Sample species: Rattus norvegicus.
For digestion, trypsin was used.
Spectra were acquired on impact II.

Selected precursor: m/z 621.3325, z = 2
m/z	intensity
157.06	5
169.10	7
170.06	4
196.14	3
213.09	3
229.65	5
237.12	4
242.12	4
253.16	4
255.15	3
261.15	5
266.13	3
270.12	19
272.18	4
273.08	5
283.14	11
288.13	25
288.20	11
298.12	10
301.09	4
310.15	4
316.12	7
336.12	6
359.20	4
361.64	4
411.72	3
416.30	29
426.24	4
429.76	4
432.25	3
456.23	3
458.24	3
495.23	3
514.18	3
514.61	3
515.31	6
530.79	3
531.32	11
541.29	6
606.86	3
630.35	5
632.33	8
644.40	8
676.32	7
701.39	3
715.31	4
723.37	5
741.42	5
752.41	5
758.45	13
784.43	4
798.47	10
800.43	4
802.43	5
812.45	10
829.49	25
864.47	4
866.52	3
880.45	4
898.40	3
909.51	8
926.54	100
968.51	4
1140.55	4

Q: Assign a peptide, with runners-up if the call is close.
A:
1. EWPANLDLRK, probability 99%

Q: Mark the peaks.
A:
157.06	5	?
169.10	7	int. PA
170.06	4	?
196.14	3	?
213.09	3	?
229.65	5	?
237.12	4	?
242.12	4	?
253.16	4	?
255.15	3	?
261.15	5	?
266.13	3	?
270.12	19	?
272.18	4	?
273.08	5	?
283.14	11	?
288.13	25	a2
288.20	11	?
298.12	10	b2-H2O
301.09	4	?
310.15	4	?
316.12	7	?
336.12	6	?
359.20	4	?
361.64	4	?
411.72	3	?
416.30	29	y3
426.24	4	?
429.76	4	?
432.25	3	?
456.23	3	?
458.24	3	?
495.23	3	?
514.18	3	?
514.61	3	?
515.31	6	?
530.79	3	?
531.32	11	?
541.29	6	?
606.86	3	?
630.35	5	?
632.33	8	?
644.40	8	?
676.32	7	?
701.39	3	?
715.31	4	?
723.37	5	?
741.42	5	y6-NH3
752.41	5	?
758.45	13	y6
784.43	4	?
798.47	10	?
800.43	4	?
802.43	5	?
812.45	10	?
829.49	25	y7
864.47	4	?
866.52	3	?
880.45	4	?
898.40	3	?
909.51	8	y8-NH3
926.54	100	y8
968.51	4	?
1140.55	4	?

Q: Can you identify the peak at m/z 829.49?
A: At m/z 829.49 the ion is y7, which denotes the last 7 residues (ANLDLRK), charge 1+.

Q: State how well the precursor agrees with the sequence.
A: Error in ppm: -4.8 (calculated m/z 621.3355).